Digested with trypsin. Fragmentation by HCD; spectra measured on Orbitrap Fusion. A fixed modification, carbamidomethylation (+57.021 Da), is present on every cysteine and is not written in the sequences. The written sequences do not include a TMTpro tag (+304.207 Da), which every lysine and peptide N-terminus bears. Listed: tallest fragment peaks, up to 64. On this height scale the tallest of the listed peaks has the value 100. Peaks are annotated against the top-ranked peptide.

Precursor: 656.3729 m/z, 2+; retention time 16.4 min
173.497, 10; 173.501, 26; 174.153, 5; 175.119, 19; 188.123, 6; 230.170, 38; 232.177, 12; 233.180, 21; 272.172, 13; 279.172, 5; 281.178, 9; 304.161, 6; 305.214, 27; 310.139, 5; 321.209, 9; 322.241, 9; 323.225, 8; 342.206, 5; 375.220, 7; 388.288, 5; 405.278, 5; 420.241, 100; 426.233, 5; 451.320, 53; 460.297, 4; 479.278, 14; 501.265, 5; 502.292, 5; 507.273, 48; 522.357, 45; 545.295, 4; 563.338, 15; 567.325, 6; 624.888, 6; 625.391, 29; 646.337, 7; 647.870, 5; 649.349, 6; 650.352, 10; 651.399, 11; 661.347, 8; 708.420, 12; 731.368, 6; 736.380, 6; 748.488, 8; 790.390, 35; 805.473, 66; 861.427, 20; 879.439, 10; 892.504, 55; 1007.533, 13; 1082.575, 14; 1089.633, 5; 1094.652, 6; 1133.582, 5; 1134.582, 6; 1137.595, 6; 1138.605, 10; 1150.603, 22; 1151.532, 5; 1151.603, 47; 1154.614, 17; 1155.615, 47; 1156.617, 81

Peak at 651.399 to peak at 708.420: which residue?
A gap of 57.021 fits glycine (G), residue mass 57.021.

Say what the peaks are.
451.320,y1 +K
522.357,y2 +A
651.399,y3 +E
708.420,y4 +G
805.473,y5 +P
892.504,y6 +S
420.241,b1 +D
507.273,b2 +S
661.347,b4 +PG
790.390,b5 +E
861.427,b6 +A
479.278,a2
305.214,whole tag

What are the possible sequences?
DSPGEAK
Chance of being right: 99%

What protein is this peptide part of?
Neurofilament heavy polypeptide (Nefh, P16884), residues 936 to 942.

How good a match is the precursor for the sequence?
The m/z should be 656.3736 in theory, so the error is -1.1 ppm.